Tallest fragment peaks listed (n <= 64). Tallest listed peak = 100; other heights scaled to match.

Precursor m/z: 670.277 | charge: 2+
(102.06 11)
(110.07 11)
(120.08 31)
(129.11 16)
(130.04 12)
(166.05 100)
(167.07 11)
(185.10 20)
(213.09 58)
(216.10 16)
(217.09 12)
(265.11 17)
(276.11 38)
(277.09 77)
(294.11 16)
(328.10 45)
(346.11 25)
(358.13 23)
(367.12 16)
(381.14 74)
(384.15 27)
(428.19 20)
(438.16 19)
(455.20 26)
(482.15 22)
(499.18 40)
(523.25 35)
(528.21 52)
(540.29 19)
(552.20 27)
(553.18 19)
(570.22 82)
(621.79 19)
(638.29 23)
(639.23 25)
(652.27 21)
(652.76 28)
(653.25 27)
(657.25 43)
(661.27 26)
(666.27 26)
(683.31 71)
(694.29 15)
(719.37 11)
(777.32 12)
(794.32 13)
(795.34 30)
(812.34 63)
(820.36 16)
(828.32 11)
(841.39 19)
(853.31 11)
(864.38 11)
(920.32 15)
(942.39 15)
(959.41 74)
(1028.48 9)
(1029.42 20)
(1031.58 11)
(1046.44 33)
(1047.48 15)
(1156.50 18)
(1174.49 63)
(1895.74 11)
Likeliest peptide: DPDGNALEFSQM[Oxidation]
Posterior probability: 99%
Molecular formula: C55H82N14O23S
Calculated mass: 1338.5398 Da
Explained intensity: 64%
Cleavages seen: 8 of 11
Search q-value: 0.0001
Residues whose order the peaks leave open: D1-P2, D3-N5
Fragment assignments: 102.06 E immonium; 120.08 F immonium; 166.05 y1; 213.09 b2; 216.10 SQ internal; 277.09 y2-NH3; 294.11 y2; 367.12 b4-H2O; 381.14 y3; 384.15 PDGN internal; 482.15 b5-NH3; 499.18 b5; 528.21 y4; 552.20 b6-H2O; 570.22 b6; 639.23 y5-H2O; 657.25 y5; 661.27 prec-H2O^2; 666.27 b7-NH3; 683.31 b7; 794.32 b8-H2O; 812.34 b8; 841.39 y7; 942.39 b9-NH3; 959.41 b9; 1029.42 b10-NH3; 1046.44 b10; 1156.50 b11-H2O; 1174.49 b11

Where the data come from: Recorded for this sample: organism: Physcomitrella patens. Digestion was done with trypsin. Instrument used: TripleTOF 5600.